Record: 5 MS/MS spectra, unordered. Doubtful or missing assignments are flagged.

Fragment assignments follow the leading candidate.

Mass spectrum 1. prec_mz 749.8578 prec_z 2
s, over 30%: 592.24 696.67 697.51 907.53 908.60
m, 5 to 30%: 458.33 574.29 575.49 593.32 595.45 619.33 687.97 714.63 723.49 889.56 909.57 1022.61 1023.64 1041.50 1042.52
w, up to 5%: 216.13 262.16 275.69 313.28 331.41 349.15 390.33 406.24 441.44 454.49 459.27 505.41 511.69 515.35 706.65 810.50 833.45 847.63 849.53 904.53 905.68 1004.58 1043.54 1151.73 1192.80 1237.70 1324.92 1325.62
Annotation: y4 at 458.33; y5 +H at 595.45; y7 +GA at 723.49; y8 +S at 810.50; y9 +P at 907.53; y9++ at 454.49; y10 +D at 1022.61; y12 +SK at 1237.70; y12++ at 619.33; b2 +SC(+71.04) at 262.16; b3 +S at 349.15; b5 +KD at 592.24; b8 +PSG at 833.45; b9 +A at 904.53; b10 +H at 1041.50; y4-NH3 at 441.44; y9-H2O at 889.56; y10-H2O at 1004.58; b5-H2O at 574.29; b5 iso1 at 593.32; y9 iso1 at 908.60; y10 iso1 at 1023.64; b10 iso1 at 1042.52
Leading candidate: SC(+71.04)SKDPSGAHPSVR [more likely than not, 75%]

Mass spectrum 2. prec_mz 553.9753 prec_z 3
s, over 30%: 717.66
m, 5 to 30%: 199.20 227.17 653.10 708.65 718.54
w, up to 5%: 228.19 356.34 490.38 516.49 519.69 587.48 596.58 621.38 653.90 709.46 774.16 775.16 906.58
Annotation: -
Leading candidate: no confident match

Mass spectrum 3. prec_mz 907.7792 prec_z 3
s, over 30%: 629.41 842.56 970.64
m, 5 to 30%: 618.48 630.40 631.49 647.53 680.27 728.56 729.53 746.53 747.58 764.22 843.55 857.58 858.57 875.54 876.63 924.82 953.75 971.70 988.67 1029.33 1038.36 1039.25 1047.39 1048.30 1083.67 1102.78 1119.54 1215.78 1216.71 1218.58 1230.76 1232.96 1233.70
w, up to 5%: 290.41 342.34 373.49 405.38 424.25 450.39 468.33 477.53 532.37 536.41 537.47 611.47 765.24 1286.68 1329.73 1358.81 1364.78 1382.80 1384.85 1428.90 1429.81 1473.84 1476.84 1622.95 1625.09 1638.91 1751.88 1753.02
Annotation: y2 +DR at 290.41; y4 +LE at 532.37; y5 +P at 629.41; y6 +V at 728.56; y7 +N at 842.56; y8 +Q at 970.64; y9 +I at 1083.67; y17++ at 1029.33; y18++ +F at 1102.78; y20++ +PY at 1232.96; b13 at 1638.91; b14 +I at 1751.88; b17++ +QNV at 1047.39; b20++ +PLE at 1216.71; y5-H2O at 611.47; b5-H2O at 647.53; b7-H2O at 857.58; b16-H2O++ at 988.67; b17-H2O++ at 1038.36; y12++ or b12++ at 746.53; b7 or y14++ at 875.54; y5 iso1 at 630.40; y6 iso1 at 729.53; y7 iso1 at 843.55; y8 iso1 at 971.70
Leading candidate: EKPYFPIPED(+14.02)C(+57.02)TFIQNVPLEDR [about even, 55%]; alternatively EKPYFPIPE(+14.02)DC(+57.02)TFIQNVPLEDR [less likely, 30%]
Positional isomers that this scan does not fully resolve.
Species: Mus musculus

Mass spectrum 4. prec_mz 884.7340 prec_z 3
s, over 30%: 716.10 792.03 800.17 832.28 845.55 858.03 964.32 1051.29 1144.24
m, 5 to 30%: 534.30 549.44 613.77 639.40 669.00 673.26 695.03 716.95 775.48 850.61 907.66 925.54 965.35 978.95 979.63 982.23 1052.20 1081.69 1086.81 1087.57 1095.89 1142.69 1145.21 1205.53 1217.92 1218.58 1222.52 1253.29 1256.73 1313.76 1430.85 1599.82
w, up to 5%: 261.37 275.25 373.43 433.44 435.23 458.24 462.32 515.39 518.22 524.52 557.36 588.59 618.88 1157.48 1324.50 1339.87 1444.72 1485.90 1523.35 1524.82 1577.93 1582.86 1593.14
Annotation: y2 +QK at 275.25; y5 +GAD at 518.22; y10 at 979.63; y12++ +KE at 618.88; y14 +PP at 1430.85; y14++ at 716.10; y16++ +PA at 800.17; y19++ +NDV at 964.32; y20++ +C(+71.04) at 1051.29; y21++ +A at 1086.81; y22++ +D at 1144.24; y23++ +F at 1217.92; y24++ +A at 1253.29; b11 at 1222.52; y12-H2O at 1218.58; b5-H2O at 534.30; b11-NH3 at 1205.53; b21-H2O++ at 1087.57
Leading candidate: FAFDAC(+71.04)NDVPAPPKESSASEGADQK [highly likely, 85%]
Intensity explained: 47% | Residues the ladder does not order: N7-V9, P10-A11, K14-E15, S16-E20, G21-D23, Q24-K25

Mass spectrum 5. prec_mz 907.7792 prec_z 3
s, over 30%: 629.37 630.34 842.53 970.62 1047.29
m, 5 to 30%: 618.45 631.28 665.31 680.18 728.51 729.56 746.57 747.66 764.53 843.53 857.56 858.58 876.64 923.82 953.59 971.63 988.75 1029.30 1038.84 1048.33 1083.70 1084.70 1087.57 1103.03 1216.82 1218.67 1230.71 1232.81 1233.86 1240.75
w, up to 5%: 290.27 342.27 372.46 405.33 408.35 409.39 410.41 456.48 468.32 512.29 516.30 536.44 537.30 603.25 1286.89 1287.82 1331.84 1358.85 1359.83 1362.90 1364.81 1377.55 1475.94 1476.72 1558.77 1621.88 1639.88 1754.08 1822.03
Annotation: -
Leading candidate: no peptide assigned

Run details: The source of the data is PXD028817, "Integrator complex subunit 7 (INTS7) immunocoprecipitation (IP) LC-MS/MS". Sample organism: Mus musculus. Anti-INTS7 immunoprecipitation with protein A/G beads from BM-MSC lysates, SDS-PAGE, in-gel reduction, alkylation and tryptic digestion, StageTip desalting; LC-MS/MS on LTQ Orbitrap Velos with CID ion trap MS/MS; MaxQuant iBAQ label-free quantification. The proteins were cleaved with trypsin. The mass spectrometer was LTQ Orbitrap Velos. The fragment scans are low resolution (about ±0.5 m/z).